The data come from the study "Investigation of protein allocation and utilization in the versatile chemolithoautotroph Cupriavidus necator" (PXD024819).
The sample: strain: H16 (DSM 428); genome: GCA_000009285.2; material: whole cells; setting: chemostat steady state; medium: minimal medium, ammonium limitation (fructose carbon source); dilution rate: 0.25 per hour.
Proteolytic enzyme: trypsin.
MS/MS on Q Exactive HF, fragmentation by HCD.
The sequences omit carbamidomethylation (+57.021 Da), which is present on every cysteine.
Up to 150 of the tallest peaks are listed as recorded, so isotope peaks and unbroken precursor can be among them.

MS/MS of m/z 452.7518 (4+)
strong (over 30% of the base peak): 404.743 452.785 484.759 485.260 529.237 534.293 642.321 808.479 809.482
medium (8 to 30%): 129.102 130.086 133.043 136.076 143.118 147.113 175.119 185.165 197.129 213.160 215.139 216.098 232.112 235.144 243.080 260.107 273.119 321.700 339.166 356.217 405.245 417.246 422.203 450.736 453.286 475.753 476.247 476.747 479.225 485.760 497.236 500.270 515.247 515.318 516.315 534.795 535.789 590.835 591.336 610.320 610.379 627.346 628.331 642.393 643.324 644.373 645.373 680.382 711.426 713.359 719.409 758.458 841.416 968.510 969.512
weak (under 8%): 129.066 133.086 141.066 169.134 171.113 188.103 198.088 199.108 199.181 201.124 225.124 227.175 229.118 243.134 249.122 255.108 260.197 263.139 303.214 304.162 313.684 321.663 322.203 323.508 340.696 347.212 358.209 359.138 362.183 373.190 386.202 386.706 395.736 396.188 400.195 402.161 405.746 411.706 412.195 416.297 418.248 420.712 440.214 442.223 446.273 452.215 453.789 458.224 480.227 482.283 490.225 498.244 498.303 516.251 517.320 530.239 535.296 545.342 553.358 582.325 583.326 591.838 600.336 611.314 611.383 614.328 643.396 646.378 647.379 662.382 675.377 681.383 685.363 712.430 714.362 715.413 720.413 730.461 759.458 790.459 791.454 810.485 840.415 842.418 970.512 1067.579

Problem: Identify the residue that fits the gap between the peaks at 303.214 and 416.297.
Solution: The match is leucine or isoleucine (L/I): gap 113.083, residue mass 113.084.

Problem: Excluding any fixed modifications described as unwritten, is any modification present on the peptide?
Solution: Modifications to report: none.

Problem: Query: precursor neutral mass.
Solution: Taking the proton mass 1.00728 off the m/z and then multiplying by 4 gives 1806.978 Da.

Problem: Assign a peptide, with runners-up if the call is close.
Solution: EINTGIIVCPTGHLRK [99%]

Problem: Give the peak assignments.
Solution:
* 129.102 = y1-H2O
* 130.086 = y1-NH3
* 133.043 = immonium C(cam)
* 143.118 = internal GI-CO
* 147.113 = y1
* 171.113 = internal GI
* 185.165 = internal IV-CO
* 188.103 = internal NT-CO
* 198.088 = internal NT-H2O
* 199.108 = internal PT
* 199.181 = internal II-CO
* 213.160 = internal IV
* 215.139 = a2
* 216.098 = internal NT
* 225.124 = b2-H2O
* 227.175 = internal II
* 232.112 = internal VC-CO
* 243.134 = b2
* 255.108 = internal NTG-H2O
* 260.107 = internal VC
* 273.119 = internal NTG
* 303.214 = y2
* 323.508 = y8+++
* 339.166 = b3-H2O
* 347.212 = y6-H2O++
* 356.217 = y6++
* 359.138 = internal CPT
* 373.190 = internal IVC
* 386.202 = internal INTG
* 395.736 = y7-H2O++
* 404.743 = y7++
* 405.245 = y7++ isotope
* 405.746 = y7++ 2nd isotope
* 416.297 = y3
* 440.214 = b4-H2O
* 458.224 = b4
* 475.753 = y8-H2O++
* 476.247 = y8-NH3++
* 476.747 = y8-NH3++ isotope
* 484.759 = y8++
* 485.260 = y8++ isotope
* 485.760 = y8++ 2nd isotope
* 497.236 = b5-H2O
* 515.247 = b5
* 516.251 = b5 isotope
* 534.293 = y9++
* 534.795 = y9++ isotope
* 535.296 = y9++ 2nd isotope
* 553.358 = y4
* 582.325 = y10-NH3++
* 590.835 = y10++
* 591.336 = y10++ isotope
* 591.838 = y10++ 2nd isotope
* 600.336 = a6
* 610.320 = b6-H2O
* 610.379 = y5
* 611.383 = y5 isotope
* 628.331 = b6
* 711.426 = y6
* 712.430 = y6 isotope
* 791.454 = y7-NH3
* 808.479 = y7
* 809.482 = y7 isotope
* 810.485 = y7 2nd isotope
* 968.510 = y8
* 969.512 = y8 isotope
* 970.512 = y8 2nd isotope
* 1067.579 = y9
Probably mixed in: RNEELAQVLER [z=3] - y1 175.119, y2 304.162, b3 400.195, y3 417.246, y4 516.315, b4 529.237, b5 642.321, y5 644.373, b6 713.359, y6 715.413, b7 841.416